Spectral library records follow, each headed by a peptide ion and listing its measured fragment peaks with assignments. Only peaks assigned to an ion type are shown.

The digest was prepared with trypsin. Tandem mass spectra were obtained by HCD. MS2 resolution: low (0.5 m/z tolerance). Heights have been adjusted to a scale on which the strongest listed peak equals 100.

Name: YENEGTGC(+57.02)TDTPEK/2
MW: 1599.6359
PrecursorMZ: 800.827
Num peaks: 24
129.10 13 y1-H2O
147.12 18 y1
258.15 9 y2-H2O
265.16 82 a2
276.16 17 y2
293.09 48 b2
355.20 15 y3-H2O
373.25 100 y3
374.30 9 y3+i
407.17 20 b3
474.27 59 y4
475.23 14 y4+i
589.35 16 y5
690.40 11 y6
850.48 10 y7
907.47 45 y8
908.54 16 y8+i
1008.48 10 y9
1009.60 7 y9+i
1047.53 8 y10-H2O
1065.62 44 y10
1066.60 20 y10+i
1176.55 8 y11-H2O
1194.61 12 y11
Estimated confidence: 0.99